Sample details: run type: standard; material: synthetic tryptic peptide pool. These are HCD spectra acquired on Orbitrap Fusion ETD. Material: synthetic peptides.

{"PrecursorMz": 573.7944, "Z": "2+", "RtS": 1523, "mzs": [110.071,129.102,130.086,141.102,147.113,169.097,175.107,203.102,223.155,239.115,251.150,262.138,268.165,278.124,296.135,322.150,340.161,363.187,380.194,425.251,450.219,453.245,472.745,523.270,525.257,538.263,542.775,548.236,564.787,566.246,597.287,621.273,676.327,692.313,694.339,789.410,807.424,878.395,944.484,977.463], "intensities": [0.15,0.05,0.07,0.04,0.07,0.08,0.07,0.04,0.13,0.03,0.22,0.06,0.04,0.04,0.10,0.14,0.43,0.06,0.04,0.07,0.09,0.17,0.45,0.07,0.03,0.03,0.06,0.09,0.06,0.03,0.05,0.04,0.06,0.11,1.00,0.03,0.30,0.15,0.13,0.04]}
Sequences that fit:
1. TTHLPFSTDK 99%
Formula: C51H79N13O17; Calculated monoisotopic mass: 1145.5717 Da; Error: +2.2 ppm; Share of listed intensity explained: 83%; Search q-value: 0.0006; Measured neutral mass: 1145.574 Da
Fragment matches:
147.11,y1 +K
262.14,y2 +D
363.19,y3 +T
450.22,y4 +S
597.29,y5 +F
694.34,y6 +P
807.42,y7 +L
944.48,y8 +H
472.75,y8++
523.27,y9++ +T
203.10,b2 +TT
340.16,b3 +H
453.25,b4 +L
129.10,y1-H2O
130.09,y1-NH3
676.33,y6-H2O
789.41,y7-H2O
322.15,b3-H2O
175.11,a2
425.25,a4
564.79,precursor-H2O++
223.16,internal HL-CO
239.12,internal TH
251.15,internal HL
548.24,internal PFSTD
110.07,imm. H
Probable second peptide in the scan: APVWAQC[Carbamidomethyl]ASR, 2+, precursor 573.28. Ions: b2 169.10, b3 268.17, y5 621.27, y6 692.31, y7 878.40, y8 977.46